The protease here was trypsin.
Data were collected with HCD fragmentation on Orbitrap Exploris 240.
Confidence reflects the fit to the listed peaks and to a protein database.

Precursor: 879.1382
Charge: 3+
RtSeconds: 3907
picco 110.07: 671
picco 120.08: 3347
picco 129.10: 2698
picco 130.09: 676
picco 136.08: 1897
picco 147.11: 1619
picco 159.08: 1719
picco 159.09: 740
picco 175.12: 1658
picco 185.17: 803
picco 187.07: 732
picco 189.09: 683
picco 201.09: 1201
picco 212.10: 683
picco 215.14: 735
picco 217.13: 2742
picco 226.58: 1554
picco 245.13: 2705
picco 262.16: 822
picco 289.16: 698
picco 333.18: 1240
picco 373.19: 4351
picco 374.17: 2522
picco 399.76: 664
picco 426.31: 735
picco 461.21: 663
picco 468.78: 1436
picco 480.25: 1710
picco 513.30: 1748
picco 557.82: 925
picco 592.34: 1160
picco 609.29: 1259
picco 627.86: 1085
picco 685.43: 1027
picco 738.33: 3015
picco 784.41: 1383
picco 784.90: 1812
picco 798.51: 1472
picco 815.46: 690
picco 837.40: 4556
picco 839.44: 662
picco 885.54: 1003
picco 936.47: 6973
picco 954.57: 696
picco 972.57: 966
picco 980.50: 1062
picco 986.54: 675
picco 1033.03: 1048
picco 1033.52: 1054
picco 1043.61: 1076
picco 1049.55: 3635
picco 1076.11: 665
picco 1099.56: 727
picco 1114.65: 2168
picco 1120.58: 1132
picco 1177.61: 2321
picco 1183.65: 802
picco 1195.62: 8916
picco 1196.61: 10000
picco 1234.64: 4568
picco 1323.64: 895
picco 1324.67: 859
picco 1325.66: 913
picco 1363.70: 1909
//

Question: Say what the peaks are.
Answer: y1 +K = 147.11; y3 +GE = 333.18; y4 +F = 480.25; y5 +E = 609.29; y6 +E = 738.33; y7 +V = 837.40; y8 +V = 936.47; y9 +I = 1049.55; y10 +A = 1120.58; y11 +G = 1177.61; y12 +G = 1234.64; y13 +E = 1363.70; b4 = 426.31; b7 +STA = 685.43; b8 +L = 798.51; b8^2+ = 399.76; b9 +S = 885.54; b10 +S = 972.57; b11 +A = 1043.61; b12 +A = 1114.65; b12^2+ = 557.82; y1-18 = 129.10; y1-17 = 130.09; b10-18 = 954.57; b11-18^2+ = 513.30; b13-18^2+ = 592.34; b14-18^2+ = 627.86; internal SA = 159.08; internal EG = 187.07; internal ST = 189.09; internal AE = 201.09; imm(F) = 120.08

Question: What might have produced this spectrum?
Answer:
- KLAISTALSSAASAEGGAIVVEEFGEK | 99%

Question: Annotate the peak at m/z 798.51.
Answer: The annotation at m/z 798.51 is b8, which stands for the first 8 residues (KLAISTAL), charge 1+.

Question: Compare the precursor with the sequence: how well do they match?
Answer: By calculation the m/z is 879.1324, which means an error of +6.7 ppm.

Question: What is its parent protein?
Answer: Large ribosomal subunit protein uL4c (RPL4, O50061), residues 157 to 183 (not unique: other genes encoding it, 1).